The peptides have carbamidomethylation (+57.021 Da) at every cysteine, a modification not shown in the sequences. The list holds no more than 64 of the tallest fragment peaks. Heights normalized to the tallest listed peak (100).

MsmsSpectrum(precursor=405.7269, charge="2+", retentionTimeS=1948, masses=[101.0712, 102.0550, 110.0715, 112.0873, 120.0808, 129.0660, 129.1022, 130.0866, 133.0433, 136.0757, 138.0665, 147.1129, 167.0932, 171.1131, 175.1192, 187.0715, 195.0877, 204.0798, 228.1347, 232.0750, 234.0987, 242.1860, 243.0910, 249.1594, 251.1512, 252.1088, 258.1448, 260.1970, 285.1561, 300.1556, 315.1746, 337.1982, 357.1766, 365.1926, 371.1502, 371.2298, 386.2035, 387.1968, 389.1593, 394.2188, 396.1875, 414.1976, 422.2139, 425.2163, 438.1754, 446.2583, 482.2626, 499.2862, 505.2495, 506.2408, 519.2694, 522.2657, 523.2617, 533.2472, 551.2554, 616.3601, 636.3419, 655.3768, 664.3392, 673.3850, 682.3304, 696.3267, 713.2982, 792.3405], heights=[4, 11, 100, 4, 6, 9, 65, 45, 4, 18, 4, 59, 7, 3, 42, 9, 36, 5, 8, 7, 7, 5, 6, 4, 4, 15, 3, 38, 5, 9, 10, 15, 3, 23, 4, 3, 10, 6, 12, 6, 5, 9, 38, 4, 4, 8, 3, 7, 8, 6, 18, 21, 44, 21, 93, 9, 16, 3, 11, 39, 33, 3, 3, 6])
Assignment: HGGLGELK - secure
Elemental formula: C35H59N11O11; Intensity explained: 72%; Cleavages seen: 7 of 7; From protein: thioredoxin-dependent peroxiredoxin (g.38126, A0A1B6FW33); Residues whose order the peaks leave open: none
Fragment assignments: Imm-E 102.0550, Imm-H 110.0715, y1-H2O+ 129.1022, y1-NH3+ 130.0866, y1+ 147.1129, a2+ 167.0932, int(GL) 171.1131, int(GE) 187.0715, b2+ 195.0877, int(GGL) 228.1347, b3-H2O+ 234.0987, y2-H2O+ 242.1860, b3+ 252.1088, y2+ 260.1970, int(GGLG) 285.1561, int(LGE) 300.1556, y7++ 337.1982, int(GLGE) 357.1766, b4+ 365.1926, y3-H2O+ 371.2298, a5+ 394.2188, b5+ 422.2139, y4+ 446.2583, a6+ 523.2617, b6-H2O+ 533.2472, b6+ 551.2554, y6+ 616.3601, a7+ 636.3419, y7-H2O+ 655.3768, b7+ 664.3392, y7+ 673.3850

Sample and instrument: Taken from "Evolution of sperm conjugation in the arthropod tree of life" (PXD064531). The sample: organism: Cuerna striata; material: spermatostyles (pooled from several males); extract: SDS-PAGE gel slice, in-gel tryptic digest; fraction: gel slice 4. Digest: trypsin. The instrument was Orbitrap Fusion Lumos.